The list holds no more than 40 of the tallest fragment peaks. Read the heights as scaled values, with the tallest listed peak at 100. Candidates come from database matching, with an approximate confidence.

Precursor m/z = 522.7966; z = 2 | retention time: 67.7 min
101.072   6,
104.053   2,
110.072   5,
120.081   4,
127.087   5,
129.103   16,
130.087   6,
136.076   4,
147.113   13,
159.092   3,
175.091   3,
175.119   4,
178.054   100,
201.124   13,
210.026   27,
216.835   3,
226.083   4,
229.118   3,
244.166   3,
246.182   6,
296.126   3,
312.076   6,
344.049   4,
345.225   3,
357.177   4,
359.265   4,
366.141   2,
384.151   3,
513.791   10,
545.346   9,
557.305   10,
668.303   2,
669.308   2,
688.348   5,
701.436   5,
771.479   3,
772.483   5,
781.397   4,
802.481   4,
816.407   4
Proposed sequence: QNTGVWLVK 99%
Mods: none | Precursor error: +2.2 ppm | Share of listed intensity explained: 28% | Cleavages seen: 6 of 8 | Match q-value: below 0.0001 | From protein: General transcription factor IIF subunit 2 (Gtf2f2, Q8R0A0) | Residues: 14-22 | Precursor neutral mass: 1043.579 Da | Order taken from the database: Q1-N2, G4-V5
Identified fragments:
101.072   6 a1,
104.053   2 unassigned,
110.072   5 unassigned,
120.081   4 unassigned,
127.087   5 unassigned,
129.103   16 y1-H2O,
130.087   6 y1-NH3,
136.076   4 unassigned,
147.113   13 y1,
159.092   3 imm(W),
175.091   3 unassigned,
175.119   4 unassigned,
178.054   100 unassigned,
201.124   13 unassigned,
210.026   27 unassigned,
216.835   3 unassigned,
226.083   4 b2-NH3,
229.118   3 unassigned,
244.166   3 unassigned,
246.182   6 y2,
296.126   3 unassigned,
312.076   6 unassigned,
344.049   4 unassigned,
345.225   3 unassigned,
357.177   4 unassigned,
359.265   4 y3,
366.141   2 unassigned,
384.151   3 b4-NH3,
513.791   10 precursor-H2O++,
545.346   9 y4,
557.305   10 unassigned,
668.303   2 unassigned,
669.308   2 unassigned,
688.348   5 unassigned,
701.436   5 y6,
771.479   3 unassigned,
772.483   5 unassigned,
781.397   4 b7-H2O,
802.481   4 y7,
816.407   4 unassigned

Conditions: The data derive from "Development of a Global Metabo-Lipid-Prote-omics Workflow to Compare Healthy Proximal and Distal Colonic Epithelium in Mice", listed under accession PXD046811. Source species: Mus musculus. Sample details: genotype: wild type; health: healthy. enzyme=trypsin. The fragmentation method was HCD, and the measurements were made on Q Exactive HF-X.